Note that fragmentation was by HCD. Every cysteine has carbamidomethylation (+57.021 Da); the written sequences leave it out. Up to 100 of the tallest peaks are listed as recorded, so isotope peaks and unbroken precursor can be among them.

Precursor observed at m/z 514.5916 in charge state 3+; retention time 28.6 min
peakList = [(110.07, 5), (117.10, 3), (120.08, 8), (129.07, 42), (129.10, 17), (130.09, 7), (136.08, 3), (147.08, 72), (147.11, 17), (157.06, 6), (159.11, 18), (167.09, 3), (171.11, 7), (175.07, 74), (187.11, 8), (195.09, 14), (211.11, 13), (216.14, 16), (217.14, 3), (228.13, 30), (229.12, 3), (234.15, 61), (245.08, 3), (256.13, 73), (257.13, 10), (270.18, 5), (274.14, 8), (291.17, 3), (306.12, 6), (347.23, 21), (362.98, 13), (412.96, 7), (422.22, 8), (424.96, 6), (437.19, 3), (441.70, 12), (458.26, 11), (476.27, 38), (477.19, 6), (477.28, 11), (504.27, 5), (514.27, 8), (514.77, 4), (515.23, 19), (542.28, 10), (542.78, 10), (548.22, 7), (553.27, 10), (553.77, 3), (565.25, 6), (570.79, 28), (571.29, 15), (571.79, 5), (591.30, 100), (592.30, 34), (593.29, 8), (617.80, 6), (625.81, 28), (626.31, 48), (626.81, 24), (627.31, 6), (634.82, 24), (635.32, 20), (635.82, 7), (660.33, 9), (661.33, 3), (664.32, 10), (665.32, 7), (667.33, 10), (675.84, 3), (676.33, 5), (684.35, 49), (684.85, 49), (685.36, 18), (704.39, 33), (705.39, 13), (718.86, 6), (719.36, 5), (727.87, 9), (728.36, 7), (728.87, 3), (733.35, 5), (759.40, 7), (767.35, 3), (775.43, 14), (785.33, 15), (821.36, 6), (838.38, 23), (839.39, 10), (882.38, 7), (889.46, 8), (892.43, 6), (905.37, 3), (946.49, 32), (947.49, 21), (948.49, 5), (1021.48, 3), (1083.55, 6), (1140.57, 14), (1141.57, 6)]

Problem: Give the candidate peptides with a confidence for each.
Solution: SSVQGHGNAIDEISK
Certainty: 0.99

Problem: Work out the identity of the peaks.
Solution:
* 147.11 = y1
* 234.15 = y2
* 347.23 = y3
* 476.27 = y4
* 591.30 = y5
* 704.39 = y6
* 889.46 = y8
* 946.49 = y9
* 1083.55 = y10
* 542.28 = y10++
* 1140.57 = y11
* 570.79 = y11++
* 634.82 = y12++
* 684.35 = y13++
* 727.87 = y14++
* 175.07 = b2
* 274.14 = b3
* 767.35 = b8
* 838.38 = b9
* 129.10 = y1-H2O
* 130.09 = y1-NH3
* 216.14 = y2-H2O
* 458.26 = y4-H2O
* 625.81 = y12-H2O++
* 626.31 = y12-NH3++
* 675.84 = y13-NH3++
* 718.86 = y14-H2O++
* 157.06 = b2-H2O
* 256.13 = b3-H2O
* 821.36 = b9-NH3
* 147.08 = a2
* 159.11 = internal SV-CO
* 167.09 = internal GH-CO
* 187.11 = internal SV
* 195.09 = internal GH
* 228.13 = internal VQ
* 229.12 = internal ID
* 245.08 = internal DE
* 422.22 = internal VQGH
* 110.07 = immonium H
* 257.13 = b3-H2O iso1
* 477.28 = y4 iso1
* 542.78 = y10++ iso1
* 571.29 = y11++ iso1
* 571.79 = y11++ iso2
* 592.30 = y5 iso1
* 626.81 = y12-NH3++ iso1
* 627.31 = y12-NH3++ iso2
* 635.32 = y12++ iso1
* 635.82 = y12++ iso2
* 684.85 = y13++ iso1
* 685.36 = y13++ iso2
* 705.39 = y6 iso1
* 719.36 = y14-H2O++ iso1
* 728.36 = y14++ iso1
* 728.87 = y14++ iso2
* 839.39 = b9 iso1
* 947.49 = y9 iso1
* 948.49 = y9 iso2
* 1141.57 = y11 iso1

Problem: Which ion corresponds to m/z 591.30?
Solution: The ion y5 gives the peak at m/z 591.30; it corresponds to the last 5 residues (DEISK), charge 1+.

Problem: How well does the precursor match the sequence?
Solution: Theoretical m/z = 514.5900, thus error = +3.1 ppm.

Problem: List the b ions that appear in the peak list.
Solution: b2, b3, b8 and b9.